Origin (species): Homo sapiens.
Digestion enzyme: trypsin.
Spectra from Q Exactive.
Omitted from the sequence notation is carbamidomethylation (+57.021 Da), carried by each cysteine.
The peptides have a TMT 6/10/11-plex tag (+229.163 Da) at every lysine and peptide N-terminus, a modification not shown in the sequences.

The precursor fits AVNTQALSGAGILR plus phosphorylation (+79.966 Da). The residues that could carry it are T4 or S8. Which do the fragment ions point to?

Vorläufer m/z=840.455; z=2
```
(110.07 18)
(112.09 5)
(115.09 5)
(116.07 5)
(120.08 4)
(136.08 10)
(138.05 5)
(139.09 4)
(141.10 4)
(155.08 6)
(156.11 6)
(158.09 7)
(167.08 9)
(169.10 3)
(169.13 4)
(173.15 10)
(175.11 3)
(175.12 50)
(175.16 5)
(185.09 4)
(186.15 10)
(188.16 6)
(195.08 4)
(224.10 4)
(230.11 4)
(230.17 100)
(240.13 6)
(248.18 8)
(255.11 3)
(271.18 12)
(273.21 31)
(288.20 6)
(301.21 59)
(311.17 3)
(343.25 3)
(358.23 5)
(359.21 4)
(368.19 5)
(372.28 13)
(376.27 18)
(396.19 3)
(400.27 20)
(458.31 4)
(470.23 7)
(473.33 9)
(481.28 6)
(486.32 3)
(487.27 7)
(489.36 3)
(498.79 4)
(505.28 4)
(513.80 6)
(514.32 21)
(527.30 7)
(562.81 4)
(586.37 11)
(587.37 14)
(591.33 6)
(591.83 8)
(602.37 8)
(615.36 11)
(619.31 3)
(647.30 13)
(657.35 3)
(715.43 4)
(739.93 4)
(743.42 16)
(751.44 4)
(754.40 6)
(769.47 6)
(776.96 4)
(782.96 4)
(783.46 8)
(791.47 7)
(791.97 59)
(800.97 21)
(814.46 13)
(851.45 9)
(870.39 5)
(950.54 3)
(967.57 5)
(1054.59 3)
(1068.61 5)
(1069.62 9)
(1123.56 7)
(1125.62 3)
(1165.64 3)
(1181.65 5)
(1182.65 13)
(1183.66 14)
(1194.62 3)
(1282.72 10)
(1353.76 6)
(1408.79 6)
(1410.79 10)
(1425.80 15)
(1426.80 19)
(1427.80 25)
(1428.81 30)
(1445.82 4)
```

The modification is assigned to S8: AVNTQALS[+79.9663]GAGILR. The signal assigned to b4+ at 615.36, b5+ at 743.42 and b6+ at 814.46 is compatible with S8 and not with T4.

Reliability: 99%
Ion assignments: 112.09 -> imm. R-NH3, 158.09 -> y1-NH3+, 175.12 -> y1+, 230.17 -> tag ion, 271.18 -> y2-NH3+, 273.21 -> a1+, 288.20 -> y2+, 301.21 -> b1+, 372.28 -> a2+, 400.27 -> b2+, 458.31 -> y4+, 486.32 -> a3+, 514.32 -> b3+, 586.37 -> y6+, 587.37 -> a4+, 591.83 -> y12-H3PO4++, 615.36 -> b4+, 715.43 -> a5+, 743.42 -> b5+, 791.47 -> prec-H3PO4++, 814.46 -> b6+, 967.57 -> y10-H3PO4+, 1068.61 -> y11-H3PO4+, 1181.65 -> b11-H3PO4+, 1182.65 -> y12-H3PO4+, 1183.66 -> y12-H3PO4+ M+1